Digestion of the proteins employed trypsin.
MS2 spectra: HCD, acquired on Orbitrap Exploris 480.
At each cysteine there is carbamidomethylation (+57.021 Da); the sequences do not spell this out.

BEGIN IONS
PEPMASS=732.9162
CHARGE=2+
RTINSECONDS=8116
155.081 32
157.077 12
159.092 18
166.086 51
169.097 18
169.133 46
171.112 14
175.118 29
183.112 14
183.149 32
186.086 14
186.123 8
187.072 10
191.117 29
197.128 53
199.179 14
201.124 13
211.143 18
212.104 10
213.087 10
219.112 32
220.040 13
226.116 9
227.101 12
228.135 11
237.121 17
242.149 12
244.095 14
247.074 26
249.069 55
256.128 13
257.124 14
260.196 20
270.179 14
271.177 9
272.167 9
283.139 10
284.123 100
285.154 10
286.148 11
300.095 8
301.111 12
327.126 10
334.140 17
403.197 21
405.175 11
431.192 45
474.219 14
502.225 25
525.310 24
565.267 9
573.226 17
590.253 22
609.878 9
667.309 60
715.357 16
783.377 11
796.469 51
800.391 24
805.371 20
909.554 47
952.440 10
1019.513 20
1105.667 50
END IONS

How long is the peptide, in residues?
It has 14 residues.

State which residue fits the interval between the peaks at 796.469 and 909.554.
The residue matching the gap of 113.085 is leucine or isoleucine (L/I), residue mass 113.084.

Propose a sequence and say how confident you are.
MDIPVIGTLPVGPR
Confidence in the match: 0.99

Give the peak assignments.
175.118 y1
247.074 b2
272.167 y2
525.310 y5
609.878 y12^2+
796.469 y8
909.554 y9
1105.667 y11